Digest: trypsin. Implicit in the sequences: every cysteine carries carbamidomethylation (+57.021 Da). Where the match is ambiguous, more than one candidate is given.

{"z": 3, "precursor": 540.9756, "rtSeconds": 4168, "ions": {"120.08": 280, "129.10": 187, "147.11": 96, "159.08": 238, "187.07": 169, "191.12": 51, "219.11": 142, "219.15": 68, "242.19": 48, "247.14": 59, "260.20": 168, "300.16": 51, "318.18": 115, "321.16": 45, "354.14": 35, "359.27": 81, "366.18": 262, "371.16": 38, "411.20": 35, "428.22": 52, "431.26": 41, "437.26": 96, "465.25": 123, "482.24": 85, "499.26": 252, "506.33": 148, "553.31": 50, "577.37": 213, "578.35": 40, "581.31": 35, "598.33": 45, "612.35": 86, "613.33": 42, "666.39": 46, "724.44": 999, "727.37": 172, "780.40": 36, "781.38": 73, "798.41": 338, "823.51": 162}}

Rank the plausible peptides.
DAIKQGNAVFAFVLK (0.99)

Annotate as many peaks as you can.
- y1 +K, 147.11
- y2 +L, 260.20
- y3 +V, 359.27
- y4 +F, 506.33
- y5 +A, 577.37
- y6 +F, 724.44
- y7 +V, 823.51
- b2 +DA, 187.07
- b3 +I, 300.16
- b6 +KQG, 613.33
- b7 +N, 727.37
- b8 +A, 798.41
- y1-H2O, 129.10
- y2-H2O, 242.19
- b8-H2O, 780.40
- b8-NH3, 781.38
- a2, 159.08
- int(FA-CO), 191.12
- int(FA), 219.11
- int(VF-CO), 219.15
- int(VF), 247.14
- int(AVF), 318.18
- int(FAF), 366.18
- int(QGNA), 371.16
- int(KQGN), 428.22
- int(AFVL), 431.26

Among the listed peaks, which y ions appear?
y1, y2, y3, y4, y5, y6 and y7.

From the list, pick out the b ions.
b2, b3, b6, b7 and b8.

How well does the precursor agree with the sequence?
We calculate m/z 540.9751, so the error is +0.9 ppm.

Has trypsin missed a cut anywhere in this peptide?
1, namely after K4.